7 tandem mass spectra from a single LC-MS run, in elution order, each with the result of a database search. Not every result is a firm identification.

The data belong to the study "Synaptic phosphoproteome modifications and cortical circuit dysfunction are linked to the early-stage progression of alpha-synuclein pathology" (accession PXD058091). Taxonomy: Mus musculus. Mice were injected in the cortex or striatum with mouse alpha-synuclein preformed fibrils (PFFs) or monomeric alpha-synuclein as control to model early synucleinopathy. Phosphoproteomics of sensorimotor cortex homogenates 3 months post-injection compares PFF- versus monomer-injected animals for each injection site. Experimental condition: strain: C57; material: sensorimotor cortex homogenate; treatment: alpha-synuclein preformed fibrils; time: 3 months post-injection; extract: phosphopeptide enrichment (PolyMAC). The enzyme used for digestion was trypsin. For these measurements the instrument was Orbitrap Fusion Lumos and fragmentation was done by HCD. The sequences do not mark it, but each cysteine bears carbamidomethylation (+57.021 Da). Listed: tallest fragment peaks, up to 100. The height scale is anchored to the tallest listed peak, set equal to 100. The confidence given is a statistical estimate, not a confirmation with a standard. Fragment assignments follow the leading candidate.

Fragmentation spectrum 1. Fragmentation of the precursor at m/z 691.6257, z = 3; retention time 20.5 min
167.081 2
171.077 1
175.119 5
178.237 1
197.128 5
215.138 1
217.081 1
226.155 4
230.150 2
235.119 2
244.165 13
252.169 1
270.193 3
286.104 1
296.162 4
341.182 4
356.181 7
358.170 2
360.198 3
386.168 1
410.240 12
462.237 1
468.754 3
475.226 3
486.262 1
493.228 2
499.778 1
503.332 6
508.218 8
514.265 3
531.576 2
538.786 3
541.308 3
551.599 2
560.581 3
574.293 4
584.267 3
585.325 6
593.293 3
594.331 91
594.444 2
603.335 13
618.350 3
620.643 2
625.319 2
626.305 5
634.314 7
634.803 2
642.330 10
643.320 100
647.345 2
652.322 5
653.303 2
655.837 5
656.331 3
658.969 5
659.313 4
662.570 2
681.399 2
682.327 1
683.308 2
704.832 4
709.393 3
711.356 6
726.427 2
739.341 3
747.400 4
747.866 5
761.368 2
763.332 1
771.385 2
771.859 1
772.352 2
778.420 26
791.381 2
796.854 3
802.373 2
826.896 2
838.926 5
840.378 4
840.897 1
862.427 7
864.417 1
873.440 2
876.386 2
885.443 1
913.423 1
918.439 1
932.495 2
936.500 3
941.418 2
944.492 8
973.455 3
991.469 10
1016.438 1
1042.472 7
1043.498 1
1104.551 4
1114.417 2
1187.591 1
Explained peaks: 175.119 y1 +R, 360.198 y3 +AN, 475.226 y4 +D, 574.293 y5 +V, 711.356 y6 +H, 356.181 y6++, 936.500 y8 +PK, 468.754 y8++, 704.832 y12++, 296.162 b3 +[-17.0265]-QIA, 538.786 y10-H3PO4++, 655.837 y12-H3PO4++, 739.341 y13-H3PO4++, 796.854 y14-H3PO4++, 840.378 y15-H3PO4++, 197.128 a2, 658.969 parent-H3PO4+++
Sequence: [-17.0265]-QIASDS[+79.9663]PHAS[+79.9663]PKHVDANR
Confidence: 0.90
PTMs: cyclisation to pyroglutamate on the N-terminus, phosphorylation on S6 and phosphorylation on S10 | Theoretical neutral mass: 2071.8514 Da | Neutral mass: 2071.855 Da

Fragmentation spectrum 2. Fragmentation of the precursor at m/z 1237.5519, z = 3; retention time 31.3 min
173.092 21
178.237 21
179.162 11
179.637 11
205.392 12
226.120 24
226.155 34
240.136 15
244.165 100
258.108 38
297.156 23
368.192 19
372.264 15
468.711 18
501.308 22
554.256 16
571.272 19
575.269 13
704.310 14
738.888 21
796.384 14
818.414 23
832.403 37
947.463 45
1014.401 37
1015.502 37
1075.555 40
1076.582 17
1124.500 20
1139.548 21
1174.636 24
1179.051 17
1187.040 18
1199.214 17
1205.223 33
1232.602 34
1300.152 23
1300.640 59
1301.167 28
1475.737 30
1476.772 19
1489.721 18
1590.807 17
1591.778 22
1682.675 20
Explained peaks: 244.165 y2 +PK, 372.264 y3 +K, 501.308 y4 +E, 818.414 y7 +STE, 947.463 y8 +E, 1075.555 y9 +K, 1174.636 y10 +V, 1475.737 y13 +ATE, 1590.807 y14 +D, 1300.152 y24++, 258.108 b3 +AEG, 1682.675 b16, 226.155 y2-H2O, 1179.051 y22-NH3++, 1014.401 b11-H3PO4, 173.092 a2, 226.120 internal-PQ, 297.156 internal-PQA, 368.192 internal-PQAA, 554.256 internal-PQAAAD, 571.272 internal-PKESE
Sequence: AEGAGTEEEGT[+79.9663]PKESEPQAAADATEVKESTEEKPK
Confidence: 0.55
Competing matches: AEGAGT[+79.9663]EEEGTPKESEPQAAADATEVKESTEEKPK - 0.30
Too few site-determining ions to place the modification firmly.
Neutral mass: 3709.634 Da

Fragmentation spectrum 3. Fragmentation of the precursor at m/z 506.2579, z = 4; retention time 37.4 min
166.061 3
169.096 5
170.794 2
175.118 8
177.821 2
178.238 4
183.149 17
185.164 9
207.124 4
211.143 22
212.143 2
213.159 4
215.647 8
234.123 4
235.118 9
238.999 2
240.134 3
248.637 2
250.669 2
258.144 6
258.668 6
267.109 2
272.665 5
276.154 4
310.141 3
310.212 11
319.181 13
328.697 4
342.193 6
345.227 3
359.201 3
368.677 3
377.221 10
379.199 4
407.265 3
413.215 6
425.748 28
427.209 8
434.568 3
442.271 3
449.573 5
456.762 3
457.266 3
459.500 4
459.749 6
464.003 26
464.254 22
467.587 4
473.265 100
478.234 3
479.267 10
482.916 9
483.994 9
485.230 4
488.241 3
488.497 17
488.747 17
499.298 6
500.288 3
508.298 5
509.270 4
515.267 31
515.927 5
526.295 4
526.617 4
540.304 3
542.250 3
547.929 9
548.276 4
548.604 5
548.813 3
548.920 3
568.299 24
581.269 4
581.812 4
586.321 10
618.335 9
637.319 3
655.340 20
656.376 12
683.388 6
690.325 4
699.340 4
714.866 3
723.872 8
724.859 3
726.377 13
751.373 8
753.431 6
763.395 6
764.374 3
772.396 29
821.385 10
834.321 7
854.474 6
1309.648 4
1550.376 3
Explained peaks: 276.154 y2 +EK, 413.215 y3 +H, 526.295 y4 +I, 655.340 y5 +E, 726.377 y6 +A, 854.474 y7 +K, 548.813 y9++ +IE, 821.385 y14++, 547.929 y14+++, 488.497 y17++++ +PLV, 169.096 b2 +AP, 258.144 y2-H2O, 509.270 y4-NH3, 637.319 y5-H2O, 723.872 y13-H3PO4++, 772.396 y14-H3PO4++, 488.747 y17++++ 13C
Sequence: APLVPHS[+79.9663]GSIEKAEIHEK
Confidence: 0.55
Competing matches: APLVPHSGS[+79.9663]IEKAEIHEK - 0.45
Too few site-determining ions to place the modification firmly.
Neutral mass: 2021.002 Da

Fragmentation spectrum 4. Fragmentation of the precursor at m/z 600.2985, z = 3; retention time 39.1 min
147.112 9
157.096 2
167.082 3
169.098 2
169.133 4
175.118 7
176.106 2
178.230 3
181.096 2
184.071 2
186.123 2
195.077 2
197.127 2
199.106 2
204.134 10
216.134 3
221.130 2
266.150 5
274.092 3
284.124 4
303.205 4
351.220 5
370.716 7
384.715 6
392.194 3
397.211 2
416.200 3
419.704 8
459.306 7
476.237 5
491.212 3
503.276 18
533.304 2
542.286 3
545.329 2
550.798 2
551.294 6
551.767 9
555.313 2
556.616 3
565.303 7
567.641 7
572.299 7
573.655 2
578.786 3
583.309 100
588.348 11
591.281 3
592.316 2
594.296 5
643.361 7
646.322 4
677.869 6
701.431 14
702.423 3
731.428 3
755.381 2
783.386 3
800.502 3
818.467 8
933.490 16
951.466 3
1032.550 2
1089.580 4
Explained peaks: 147.112 y1 +K, 303.205 y3 +GV, 545.329 y5 +LE, 731.428 y7 +SV, 818.467 y8 +S, 933.490 y9 +D, 1032.550 y10 +V, 565.303 y11++ +P, 503.276 b4, 491.212 b8++, 572.299 b5-H3PO4, 384.715 b7-H3PO4++, 578.786 b11-H3PO4++, 567.641 parent-H3PO4+++, 594.296 parent-H2O+++
Sequence: RMSKS[+79.9663]PVDSSVLEGVK
Confidence: 0.95
PTMs: phosphorylation on S5 | Theoretical neutral mass: 1797.8696 Da | Neutral mass: 1797.874 Da

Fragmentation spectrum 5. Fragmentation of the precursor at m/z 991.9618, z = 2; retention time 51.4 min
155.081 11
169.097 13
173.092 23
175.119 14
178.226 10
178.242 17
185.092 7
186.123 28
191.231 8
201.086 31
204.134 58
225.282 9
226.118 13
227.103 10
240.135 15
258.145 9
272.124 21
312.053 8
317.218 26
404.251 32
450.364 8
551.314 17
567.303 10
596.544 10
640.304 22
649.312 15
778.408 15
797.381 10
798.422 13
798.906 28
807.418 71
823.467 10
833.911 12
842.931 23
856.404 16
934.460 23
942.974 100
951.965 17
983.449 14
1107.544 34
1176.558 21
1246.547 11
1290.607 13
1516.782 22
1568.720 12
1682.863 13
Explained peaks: 204.134 y2 +GK, 317.218 y3 +L, 404.251 y4 +S, 551.314 y5 +F, 856.404 y15++, 201.086 b2 +AE, 272.124 b3 +A, 1107.544 b10, 186.123 y2-H2O, 778.408 y8-H3PO4, 1516.782 y14-H3PO4, 807.418 y15-H3PO4++, 842.931 y16-H3PO4++, 1176.558 b11-H3PO4, 1568.720 b15-H3PO4, 173.092 a2, 942.974 parent-H3PO4++, 983.449 parent-NH3++, 169.097 internal-AP, 240.135 internal-SLG-H2O, 258.145 internal-SLG
Sequence: AEAPPLQREDS[+79.9663]GTFSLGK
Confidence: 0.85
Competing matches: AEAPPLQREDSGT[+79.9663]FSLGK - 0.15
Too few site-determining ions to place the modification firmly.
PTMs: phosphorylation on S11 | Theoretical neutral mass: 1981.9146 Da | Neutral mass: 1981.909 Da

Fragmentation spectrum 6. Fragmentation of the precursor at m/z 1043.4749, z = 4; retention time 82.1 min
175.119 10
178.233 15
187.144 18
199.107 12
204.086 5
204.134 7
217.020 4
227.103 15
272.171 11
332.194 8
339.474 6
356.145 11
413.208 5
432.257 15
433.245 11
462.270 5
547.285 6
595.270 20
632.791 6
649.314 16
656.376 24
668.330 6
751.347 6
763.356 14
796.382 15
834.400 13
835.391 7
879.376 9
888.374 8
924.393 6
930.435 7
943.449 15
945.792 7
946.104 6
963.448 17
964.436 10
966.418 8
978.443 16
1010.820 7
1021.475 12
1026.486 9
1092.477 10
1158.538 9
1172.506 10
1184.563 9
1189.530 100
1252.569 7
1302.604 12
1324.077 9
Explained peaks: 175.119 y1 +R, 432.257 y4 +TGV, 547.285 y5 +D, 763.356 y7 +SE, 834.400 y8 +A, 963.448 y9 +E, 1092.477 y10 +E, 1189.530 y11 +P, 595.270 y11++, 1302.604 y12 +L, 462.270 b5, 1172.506 y11-NH3, 356.145 internal-PEE
Sequence: VAPPPPALT[+79.9663]PDSQTVDSSCKT[+79.9663]PEVSFLPEEASEDTGVR
Confidence: 0.20
Competing matches: VAPPPPALT[+79.9663]PDSQTVDSS[+79.9663]CKTPEVSFLPEEASEDTGVR - 0.10; VAPPPPALT[+79.9663]PDSQTVDS[+79.9663]SCKTPEVSFLPEEASEDTGVR - 0.10; VAPPPPALT[+79.9663]PDS[+79.9663]QTVDSSCKTPEVSFLPEEASEDTGVR - 0.05
Too few site-determining ions to place the modification firmly.
Neutral mass: 4169.870 Da

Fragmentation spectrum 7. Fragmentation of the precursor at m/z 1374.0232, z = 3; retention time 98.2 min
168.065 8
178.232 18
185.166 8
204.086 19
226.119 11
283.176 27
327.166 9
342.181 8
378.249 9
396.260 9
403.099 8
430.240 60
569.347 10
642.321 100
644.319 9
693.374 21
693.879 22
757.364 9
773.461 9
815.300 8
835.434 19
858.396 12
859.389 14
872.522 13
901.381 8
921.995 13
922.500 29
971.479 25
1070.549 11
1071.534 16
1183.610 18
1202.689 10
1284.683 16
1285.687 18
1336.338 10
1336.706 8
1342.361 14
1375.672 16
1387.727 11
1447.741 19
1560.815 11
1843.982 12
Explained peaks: 430.240 y4, 642.321 y6 +PD, 858.396 y8 +TD, 971.479 y9 +L, 1070.549 y10 +V, 1284.683 y12 +TL, 1447.741 y13 +Y, 1560.815 y14 +L, 921.995 y17++ +PGK, 342.181 y3-NH3, 185.166 a2, 283.176 internal-PGK, 327.166 internal-PTQ, 396.260 internal-PGKL, 1285.687 y12 13C
Sequence: VLT[+79.9663]PTQVMNRPSSISWDGLDPGKLYTLVLTDPDAPSR
Confidence: 0.40
Competing matches: VLTPT[+79.9663]QVMNRPSSISWDGLDPGKLYTLVLTDPDAPSR - 0.15; VLTPTQVMNRPS[+79.9663]SISWDGLDPGKLYTLVLTDPDAPSR - 0.10; VLTPTQVMNRPSSIS[+79.9663]WDGLDPGKLYTLVLTDPDAPSR - 0.10
Too few site-determining ions to place the modification firmly.
Neutral mass: 4119.048 Da